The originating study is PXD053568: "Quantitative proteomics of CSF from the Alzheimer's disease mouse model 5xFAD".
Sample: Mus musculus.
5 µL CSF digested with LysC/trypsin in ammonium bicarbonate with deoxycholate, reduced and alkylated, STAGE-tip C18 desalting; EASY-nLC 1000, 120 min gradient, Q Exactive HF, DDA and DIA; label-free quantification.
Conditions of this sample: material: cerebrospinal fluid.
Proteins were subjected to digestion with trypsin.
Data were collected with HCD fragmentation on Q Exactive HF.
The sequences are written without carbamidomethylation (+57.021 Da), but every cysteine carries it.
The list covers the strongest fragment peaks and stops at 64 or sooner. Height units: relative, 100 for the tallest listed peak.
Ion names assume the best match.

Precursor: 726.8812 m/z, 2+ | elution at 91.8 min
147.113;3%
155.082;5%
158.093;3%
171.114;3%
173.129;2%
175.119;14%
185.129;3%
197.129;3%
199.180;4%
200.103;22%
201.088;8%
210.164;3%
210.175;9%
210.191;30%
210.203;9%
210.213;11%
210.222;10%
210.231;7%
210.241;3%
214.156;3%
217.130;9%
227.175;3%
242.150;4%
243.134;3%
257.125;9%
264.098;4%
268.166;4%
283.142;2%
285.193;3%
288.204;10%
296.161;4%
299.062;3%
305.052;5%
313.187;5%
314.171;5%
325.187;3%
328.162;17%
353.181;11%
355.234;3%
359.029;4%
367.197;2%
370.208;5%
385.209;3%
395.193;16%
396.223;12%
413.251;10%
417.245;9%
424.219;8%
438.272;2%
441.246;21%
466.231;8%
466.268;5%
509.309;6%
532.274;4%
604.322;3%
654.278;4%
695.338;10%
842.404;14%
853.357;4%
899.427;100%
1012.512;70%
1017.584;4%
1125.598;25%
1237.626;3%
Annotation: 175.12 y1 | 288.20 y2 | 417.25 y3 | 532.27 y4 | 695.34 y5 | 842.40 y6 | 899.43 y7 | 1012.51 y8 | 1125.60 y9 | 200.10 b3 | 328.16 b4 | 441.25 b5 | 158.09 y1-NH3 | 424.22 b5-NH3 | 413.25 a5 | 171.11 internal IG | 199.18 internal LI-CO | 214.16 internal QL-CO | 227.18 internal LI | 242.15 internal QL | 243.13 internal EI | 257.13 internal GAQ | 313.19 internal AQL | 355.23 internal QLI | 370.21 internal GAQL
Call: AGAQLIGFYDEIR
Conf.: 99%
Alternative assignments: -
Mods: none
Monoisotopic mass: 1451.7409 Da
Cleavages seen: 10 of 12
Observed mass: 1451.748 Da
Order not fixed by the main ion series: A1-A3